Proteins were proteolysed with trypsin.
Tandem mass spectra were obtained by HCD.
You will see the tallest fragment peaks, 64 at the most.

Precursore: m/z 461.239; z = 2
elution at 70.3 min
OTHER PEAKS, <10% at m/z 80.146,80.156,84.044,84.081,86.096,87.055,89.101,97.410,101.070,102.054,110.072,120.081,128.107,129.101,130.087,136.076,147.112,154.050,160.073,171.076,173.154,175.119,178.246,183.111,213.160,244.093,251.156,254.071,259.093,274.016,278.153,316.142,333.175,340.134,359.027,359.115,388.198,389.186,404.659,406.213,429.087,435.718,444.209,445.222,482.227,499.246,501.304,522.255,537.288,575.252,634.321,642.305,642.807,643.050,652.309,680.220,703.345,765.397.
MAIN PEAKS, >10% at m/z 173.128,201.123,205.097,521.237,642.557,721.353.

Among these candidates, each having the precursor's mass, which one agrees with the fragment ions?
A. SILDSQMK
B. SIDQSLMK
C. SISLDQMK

Option C, SISLDQMK. Per candidate, the matched b and y ions number 5 for A, 5 for B and 7 for C.

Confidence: 99%
Fragment annotation:
84.044 imm Q-NH3
84.081 imm K-NH3
86.096 imm L/I
101.070 imm Q
129.101 y(1)-H2O
130.087 y(1)-NH3
147.112 y(1)
173.128 a(2)
183.111 b(2)-H2O
201.123 b(2)
244.093 internal DQ
278.153 y(2)
388.198 y(3)-H2O
389.186 y(3)-NH3
406.213 y(3)
444.209 internal SLDQ
521.237 y(4)
634.321 y(5)
703.345 y(6)-H2O
721.353 y(6)